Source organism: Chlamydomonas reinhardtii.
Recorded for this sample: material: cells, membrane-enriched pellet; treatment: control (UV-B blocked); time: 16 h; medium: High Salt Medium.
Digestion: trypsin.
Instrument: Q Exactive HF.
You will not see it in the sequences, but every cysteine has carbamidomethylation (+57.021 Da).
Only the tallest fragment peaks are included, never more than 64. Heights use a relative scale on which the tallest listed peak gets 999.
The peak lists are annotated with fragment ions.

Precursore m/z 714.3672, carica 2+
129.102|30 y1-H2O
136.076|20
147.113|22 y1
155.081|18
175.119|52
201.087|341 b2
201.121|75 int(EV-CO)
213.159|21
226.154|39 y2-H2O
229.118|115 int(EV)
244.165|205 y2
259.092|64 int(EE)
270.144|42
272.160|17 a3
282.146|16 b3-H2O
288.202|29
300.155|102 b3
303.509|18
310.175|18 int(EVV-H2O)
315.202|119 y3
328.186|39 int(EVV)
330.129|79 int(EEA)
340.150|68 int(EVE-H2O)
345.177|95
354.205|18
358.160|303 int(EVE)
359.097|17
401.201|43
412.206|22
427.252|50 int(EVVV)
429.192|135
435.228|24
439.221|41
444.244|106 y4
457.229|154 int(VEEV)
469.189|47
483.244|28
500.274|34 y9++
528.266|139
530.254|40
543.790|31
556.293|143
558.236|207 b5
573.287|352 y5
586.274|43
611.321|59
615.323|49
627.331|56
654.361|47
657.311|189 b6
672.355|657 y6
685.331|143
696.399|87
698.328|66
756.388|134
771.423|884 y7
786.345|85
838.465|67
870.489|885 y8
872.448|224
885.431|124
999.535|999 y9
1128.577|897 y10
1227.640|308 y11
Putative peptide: AEVEEVVVEEAPK 0.99
Modifications: none
Chemical formula: C62H102N14O24
Theoretical neutral mass: 1426.7191 Da
Mass error: +0.5 ppm
Intensity explained: 77%
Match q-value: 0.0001
Residues the ladder does not order: A1-E2